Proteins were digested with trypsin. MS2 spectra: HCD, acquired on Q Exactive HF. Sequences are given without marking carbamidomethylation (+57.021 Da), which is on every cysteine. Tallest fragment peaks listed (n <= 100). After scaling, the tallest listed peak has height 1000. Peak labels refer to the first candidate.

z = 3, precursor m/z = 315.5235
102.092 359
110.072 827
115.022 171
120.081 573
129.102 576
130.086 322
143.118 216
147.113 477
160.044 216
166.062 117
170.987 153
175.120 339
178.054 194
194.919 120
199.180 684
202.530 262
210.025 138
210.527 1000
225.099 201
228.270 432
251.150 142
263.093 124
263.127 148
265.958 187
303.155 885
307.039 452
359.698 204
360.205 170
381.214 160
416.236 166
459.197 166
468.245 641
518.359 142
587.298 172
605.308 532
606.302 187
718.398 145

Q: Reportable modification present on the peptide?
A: No, none.

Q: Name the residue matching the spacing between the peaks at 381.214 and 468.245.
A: They sit 87.031 apart, and that matches serine (S) (residue mass 87.032).

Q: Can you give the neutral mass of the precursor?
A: Taking the proton mass 1.00728 off the m/z and then multiplying by 3 gives 943.549 Da.

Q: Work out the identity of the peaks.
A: 110.072 (imm(H)) | 120.081 (imm(F)) | 129.102 (y1-H2O) | 130.086 (y1-NH3) | 147.113 (y1) | 199.180 (a2) | 225.099 (internal HS) | 251.150 (internal LH) | 303.155 (y5^2+) | 359.698 (y6^2+) | 381.214 (y3) | 416.236 (y7^2+) | 459.197 (internal HSSF) | 468.245 (y4) | 587.298 (y5-H2O) | 605.308 (y5) | 718.398 (y6)

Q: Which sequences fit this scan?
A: ILLHSSFK
Estimated confidence: secure

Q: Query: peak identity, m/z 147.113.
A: The ion y1 accounts for m/z 147.113: the last residue (K), charge 1+.

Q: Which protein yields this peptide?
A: Vitellogenin-1-like (LOC112468589, A0A6J1RF71, Temnothorax curvispinosus), residues 1566 to 1573; the same sequence is also encoded elsewhere (other genes: 1).

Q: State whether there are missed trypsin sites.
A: No missed sites.